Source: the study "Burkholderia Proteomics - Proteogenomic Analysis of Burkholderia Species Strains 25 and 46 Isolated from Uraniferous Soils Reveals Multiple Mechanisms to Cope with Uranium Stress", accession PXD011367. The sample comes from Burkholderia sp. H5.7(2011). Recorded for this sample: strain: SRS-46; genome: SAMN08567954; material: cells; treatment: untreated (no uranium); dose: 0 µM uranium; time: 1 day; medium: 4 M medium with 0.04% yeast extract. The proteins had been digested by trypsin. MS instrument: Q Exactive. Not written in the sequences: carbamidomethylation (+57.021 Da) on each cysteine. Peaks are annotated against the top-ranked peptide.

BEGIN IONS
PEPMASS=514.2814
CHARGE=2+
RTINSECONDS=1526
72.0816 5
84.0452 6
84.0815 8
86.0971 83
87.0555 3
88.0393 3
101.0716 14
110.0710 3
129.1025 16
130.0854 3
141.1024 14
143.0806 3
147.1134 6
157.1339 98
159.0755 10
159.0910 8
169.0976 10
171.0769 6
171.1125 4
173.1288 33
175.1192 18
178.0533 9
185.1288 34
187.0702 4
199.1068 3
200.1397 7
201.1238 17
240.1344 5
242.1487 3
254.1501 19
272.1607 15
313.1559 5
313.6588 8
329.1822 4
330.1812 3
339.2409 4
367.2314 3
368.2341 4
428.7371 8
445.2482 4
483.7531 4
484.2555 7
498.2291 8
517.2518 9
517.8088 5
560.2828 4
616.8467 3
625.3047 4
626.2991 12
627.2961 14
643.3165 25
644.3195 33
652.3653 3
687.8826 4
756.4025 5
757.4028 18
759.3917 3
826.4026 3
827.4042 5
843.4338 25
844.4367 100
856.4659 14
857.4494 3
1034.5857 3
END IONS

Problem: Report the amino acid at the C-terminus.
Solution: R = arginine.

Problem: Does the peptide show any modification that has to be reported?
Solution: No.

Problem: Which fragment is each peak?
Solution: y1 +R (175.1192), y5 (643.3165), y6 +I (756.4025), y7 +S (843.4338), b2 +AI (185.1288), b3 +S (272.1607), y4-NH3 (498.2291), y5-H2O (625.3047), y5-H2O++ (313.1559), y7-NH3 (826.4026), b3-H2O (254.1501), b4-H2O (367.2314), a2 (157.1339), int IS-CO (173.1288), int IS (201.1238), int IQ (242.1487), int SIQ (329.1822), imm E-H2O (84.0452), imm L/I (86.0971), imm N (87.0555), imm Q (101.0716)

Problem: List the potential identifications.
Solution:
- AISIQPNER (confidence 98%)

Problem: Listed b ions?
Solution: b2 and b3.

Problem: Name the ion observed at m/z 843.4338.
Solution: That peak, m/z 843.4338, is y7: the last 7 residues (SIQPNER), charge 1+.

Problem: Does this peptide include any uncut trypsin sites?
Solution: None present.

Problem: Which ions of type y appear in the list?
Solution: y1, y5, y6 and y7.